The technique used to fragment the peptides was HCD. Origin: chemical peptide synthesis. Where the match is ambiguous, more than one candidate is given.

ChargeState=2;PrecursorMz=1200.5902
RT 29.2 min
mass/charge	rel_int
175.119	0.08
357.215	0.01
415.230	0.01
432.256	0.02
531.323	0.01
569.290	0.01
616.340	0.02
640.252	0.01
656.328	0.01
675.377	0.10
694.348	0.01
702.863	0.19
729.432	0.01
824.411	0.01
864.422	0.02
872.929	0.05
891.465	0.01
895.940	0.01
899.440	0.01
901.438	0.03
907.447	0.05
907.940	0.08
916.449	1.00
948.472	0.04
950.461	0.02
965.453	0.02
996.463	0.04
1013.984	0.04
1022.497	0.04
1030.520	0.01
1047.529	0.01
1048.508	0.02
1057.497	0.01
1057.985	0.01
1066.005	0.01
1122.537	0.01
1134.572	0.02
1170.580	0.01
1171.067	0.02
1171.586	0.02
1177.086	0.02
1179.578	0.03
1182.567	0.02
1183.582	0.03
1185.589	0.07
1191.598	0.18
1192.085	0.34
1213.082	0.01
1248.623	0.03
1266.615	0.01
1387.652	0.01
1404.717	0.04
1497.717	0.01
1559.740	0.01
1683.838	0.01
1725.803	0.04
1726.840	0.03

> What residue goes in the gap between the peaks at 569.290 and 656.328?
That is a gap of 87.038, so it matches serine (S) (residue mass 87.032).

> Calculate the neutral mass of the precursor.
Multiplying (m/z − 1.00728) by 2 gives a neutral mass of 2399.166 Da.

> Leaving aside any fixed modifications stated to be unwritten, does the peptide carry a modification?
No, none to report.

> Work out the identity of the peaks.
175.119: y1, 432.256: y4, 531.323: y5, 675.377: y7, 891.465: y9, 948.472: y10, 1047.529: y11, 1134.572: y12, 1248.623: y13, 1404.717: y14, 702.863: y14(2+), 872.929: y18(2+), 916.449: y19(2+), 1022.497: y21(2+), 1066.005: y22(2+), 1122.537: y23(2+), 357.215: b4, 569.290: b6, 656.328: b7, 824.411: b9, 996.463: b11, 1266.615: b13, 1725.803: b18, 415.230: y4-NH3, 1030.520: y11-NH3, 694.348: y14-NH3(2+), 1559.740: y16-NH3, 1726.840: y18-H2O, 864.422: y18-NH3(2+), 907.447: y19-H2O(2+), 907.940: y19-NH3(2+), 965.453: y20-NH3(2+), 1013.984: y21-NH3(2+), 1057.497: y22-NH3(2+), 1191.598: precursor-H2O(2+), 1192.085: precursor-NH3(2+)

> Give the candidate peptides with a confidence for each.
VGLSPDSPAGDRNSVGSEGSVGSIR (prob. 99%)

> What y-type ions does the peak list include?
y1, y4, y5, y7, y9, y10, y11, y12, y13, y14, y18, y19, y21, y22 and y23.

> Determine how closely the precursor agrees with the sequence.
That is an error of -0.8 ppm, since the calculated m/z is 1200.5911.

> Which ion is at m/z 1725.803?
m/z 1725.803 is due to b18, that is, the first 18 residues (VGLSPDSPAGDRNSVGSE), charge 1+.